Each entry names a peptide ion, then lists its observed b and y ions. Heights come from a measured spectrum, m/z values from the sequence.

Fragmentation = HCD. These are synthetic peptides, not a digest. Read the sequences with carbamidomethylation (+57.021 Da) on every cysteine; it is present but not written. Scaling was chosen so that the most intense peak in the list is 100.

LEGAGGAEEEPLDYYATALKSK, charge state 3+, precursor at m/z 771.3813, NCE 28
mz:147.113 | rel_int:6 | ann:y1; mz:234.145 | rel_int:16 | ann:y2; mz:243.134 | rel_int:100 | ann:b2; mz:300.155 | rel_int:62 | ann:b3; mz:359.727 | rel_int:2 | ann:y7^2+; mz:362.240 | rel_int:16 | ann:y3; mz:371.193 | rel_int:16 | ann:b4; mz:428.214 | rel_int:5 | ann:b5; mz:441.258 | rel_int:6 | ann:y8^2+; mz:475.324 | rel_int:15 | ann:y4
mz:485.235 | rel_int:3 | ann:b6; mz:522.790 | rel_int:8 | ann:y9^2+; mz:546.361 | rel_int:14 | ann:y5; mz:556.273 | rel_int:6 | ann:b7; mz:580.303 | rel_int:6 | ann:y10^2+; mz:647.409 | rel_int:25 | ann:y6; mz:685.372 | rel_int:46 | ann:y12^2+; mz:718.446 | rel_int:39 | ann:y7; mz:749.893 | rel_int:12 | ann:y13^2+; mz:814.414 | rel_int:18 | ann:y14^2+
mz:878.936 | rel_int:27 | ann:y15^2+; mz:881.509 | rel_int:25 | ann:y8; mz:914.454 | rel_int:14 | ann:y16^2+; mz:942.965 | rel_int:20 | ann:y17^2+; mz:971.476 | rel_int:60 | ann:y18^2+; mz:1006.994 | rel_int:12 | ann:y19^2+; mz:1035.505 | rel_int:90 | ann:y20^2+; mz:1044.572 | rel_int:20 | ann:y9; mz:1100.026 | rel_int:13 | ann:y21^2+; mz:1159.599 | rel_int:17 | ann:y10
mz:1268.564 | rel_int:9 | ann:b13; mz:1272.683 | rel_int:5 | ann:y11; mz:1369.736 | rel_int:45 | ann:y12; mz:1431.627 | rel_int:5 | ann:b14; mz:1498.779 | rel_int:9 | ann:y13; mz:1627.821 | rel_int:4 | ann:y14; mz:1756.864 | rel_int:2 | ann:y15

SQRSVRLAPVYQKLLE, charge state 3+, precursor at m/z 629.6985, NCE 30
mz:148.060 | rel_int:22 | ann:y1; mz:216.098 | rel_int:2 | ann:b2; mz:261.145 | rel_int:61 | ann:y2; mz:357.704 | rel_int:6 | ann:b6^2+; mz:372.199 | rel_int:3 | ann:b3; mz:374.229 | rel_int:6 | ann:y3; mz:414.246 | rel_int:2 | ann:b7^2+; mz:449.764 | rel_int:9 | ann:b8^2+; mz:495.287 | rel_int:3 | ann:y8^2+; mz:498.291 | rel_int:1 | ann:b9^2+
mz:502.324 | rel_int:7 | ann:y4; mz:530.805 | rel_int:1 | ann:y9^2+; mz:547.825 | rel_int:49 | ann:b10^2+; mz:587.348 | rel_int:4 | ann:y10^2+; mz:629.357 | rel_int:65 | ann:b11^2+; mz:693.386 | rel_int:100 | ann:b12^2+; mz:757.434 | rel_int:97 | ann:b13^2+; mz:758.448 | rel_int:34 | ann:y13^2+; mz:793.445 | rel_int:1 | ann:y6; mz:813.976 | rel_int:45 | ann:b14^2+
mz:870.518 | rel_int:3 | ann:b15^2+; mz:989.567 | rel_int:2 | ann:y8

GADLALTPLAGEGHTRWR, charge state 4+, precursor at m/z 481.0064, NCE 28
mz:129.066 | rel_int:8 | ann:b2; mz:175.119 | rel_int:3 | ann:y1; mz:244.093 | rel_int:11 | ann:b3; mz:357.177 | rel_int:6 | ann:b4; mz:357.181 | rel_int:6 | ann:y9^3+; mz:361.198 | rel_int:2 | ann:y2; mz:394.876 | rel_int:1 | ann:y10^3+; mz:406.717 | rel_int:6 | ann:y6^2+; mz:427.227 | rel_int:53 | ann:y11^3+; mz:428.214 | rel_int:9 | ann:b5
mz:460.909 | rel_int:7 | ann:y12^3+; mz:471.239 | rel_int:3 | ann:y7^2+; mz:499.749 | rel_int:24 | ann:y8^2+; mz:535.268 | rel_int:68 | ann:y9^2+; mz:541.298 | rel_int:6 | ann:b6; mz:591.810 | rel_int:26 | ann:y10^2+; mz:598.320 | rel_int:2 | ann:y16^3+; mz:640.336 | rel_int:100 | ann:y11^2+; mz:642.346 | rel_int:4 | ann:b7; mz:690.860 | rel_int:23 | ann:y12^2+
mz:739.398 | rel_int:2 | ann:b8; mz:747.402 | rel_int:12 | ann:y13^2+; mz:782.921 | rel_int:15 | ann:y14^2+; mz:812.427 | rel_int:1 | ann:y6; mz:852.483 | rel_int:1 | ann:b9

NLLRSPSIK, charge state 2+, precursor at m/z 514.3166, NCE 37
mz:147.113 | rel_int:71 | ann:y1; mz:228.134 | rel_int:21 | ann:b2; mz:260.197 | rel_int:15 | ann:y2; mz:292.679 | rel_int:2 | ann:b5^2+; mz:341.218 | rel_int:7 | ann:b3; mz:347.229 | rel_int:3 | ann:y3; mz:384.722 | rel_int:2 | ann:b7^2+; mz:400.753 | rel_int:3 | ann:y7^2+; mz:444.282 | rel_int:6 | ann:y4; mz:457.295 | rel_int:8 | ann:y8^2+
mz:497.319 | rel_int:17 | ann:b4; mz:531.314 | rel_int:6 | ann:y5; mz:584.352 | rel_int:16 | ann:b5; mz:681.404 | rel_int:2 | ann:b6; mz:687.415 | rel_int:13 | ann:y6; mz:768.436 | rel_int:100 | ann:b7; mz:800.499 | rel_int:43 | ann:y7; mz:881.520 | rel_int:24 | ann:b8; mz:913.583 | rel_int:5 | ann:y8